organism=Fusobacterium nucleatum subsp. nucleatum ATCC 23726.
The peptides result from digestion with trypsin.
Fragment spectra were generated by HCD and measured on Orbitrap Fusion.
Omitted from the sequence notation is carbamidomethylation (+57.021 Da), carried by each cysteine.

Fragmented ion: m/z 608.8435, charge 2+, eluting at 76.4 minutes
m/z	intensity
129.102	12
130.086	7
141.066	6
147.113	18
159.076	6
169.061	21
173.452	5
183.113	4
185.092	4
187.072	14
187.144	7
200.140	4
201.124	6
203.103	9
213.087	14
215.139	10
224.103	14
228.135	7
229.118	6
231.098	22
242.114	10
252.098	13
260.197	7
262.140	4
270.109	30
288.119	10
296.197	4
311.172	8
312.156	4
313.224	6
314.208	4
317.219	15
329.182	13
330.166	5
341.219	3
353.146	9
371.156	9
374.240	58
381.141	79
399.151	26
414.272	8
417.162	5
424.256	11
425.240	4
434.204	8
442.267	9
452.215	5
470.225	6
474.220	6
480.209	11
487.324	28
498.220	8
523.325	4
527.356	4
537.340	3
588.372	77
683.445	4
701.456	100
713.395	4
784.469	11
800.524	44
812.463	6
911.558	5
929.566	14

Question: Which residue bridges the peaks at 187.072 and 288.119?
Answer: The two peaks differ by 101.047; this matches threonine (T), residue mass 101.048.

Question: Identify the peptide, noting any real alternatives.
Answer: EGTEVITIGGIK (0.99)

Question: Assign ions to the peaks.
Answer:
y1-H2O	129.10
y1-NH3	130.09
y1	147.11
a2	159.08
b2-H2O	169.06
b2	187.07
int(IT-CO)	187.14
int(EV-CO)	201.12
int(TE-CO)	203.10
int(TE-H2O)	213.09
int(IT)	215.14
int(IGG)	228.14
int(EV)	229.12
int(TE)	231.10
y2	260.20
b3-H2O	270.11
b3	288.12
int(VIT-H2O)	296.20
int(TEV-H2O)	312.16
int(VIT)	314.21
y3	317.22
int(TIGG)	329.18
int(TEV)	330.17
int(IGGI)	341.22
y4	374.24
b4-H2O	399.15
b4	417.16
y5	487.32
b5-H2O	498.22
y6	588.37
y7-H2O	683.45
y7	701.46
y8	800.52
y9-H2O	911.56
y9	929.57

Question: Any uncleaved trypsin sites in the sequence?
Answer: Zero.